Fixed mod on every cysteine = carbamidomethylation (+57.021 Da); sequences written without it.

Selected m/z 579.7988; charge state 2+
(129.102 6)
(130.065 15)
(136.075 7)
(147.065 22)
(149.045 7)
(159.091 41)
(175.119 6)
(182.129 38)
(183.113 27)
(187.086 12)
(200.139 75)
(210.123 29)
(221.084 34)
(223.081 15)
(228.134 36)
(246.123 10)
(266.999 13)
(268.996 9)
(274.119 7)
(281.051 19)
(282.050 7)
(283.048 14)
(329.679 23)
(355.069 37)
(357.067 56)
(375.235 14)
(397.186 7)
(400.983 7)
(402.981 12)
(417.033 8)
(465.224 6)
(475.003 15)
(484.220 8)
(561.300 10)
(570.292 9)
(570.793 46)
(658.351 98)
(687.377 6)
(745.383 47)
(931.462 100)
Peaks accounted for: [(159.091, "immonium W"), (175.119, "y1"), (200.139, "a2"), (210.123, "b2-H2O"), (228.134, "b2"), (246.123, "int WS-CO"), (274.119, "int WS"), (329.679, "y6++"), (375.235, "y3"), (397.186, "b3-NH3"), (484.220, "b4-NH3"), (561.300, "y5"), (570.793, "parent-H2O++"), (658.351, "y6"), (745.383, "y7"), (931.462, "y8")]
Putative IDs:
* QVWSPGETVR 99%
Modifications: none
Formula: C51H79N15O16
Mass error: +0.1 ppm
Cleavages seen: 6 of 9
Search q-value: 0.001
Order taken from the database: Q1-V2, G6-E7, T8-V9

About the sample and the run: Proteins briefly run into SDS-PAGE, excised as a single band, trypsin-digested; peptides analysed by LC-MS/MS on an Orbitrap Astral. Recorded for this sample: material: biological traces on historical clothing; extract: SDS-PAGE single band, trypsin digest. The proteins underwent trypsin digestion. Spectra from Orbitrap Astral.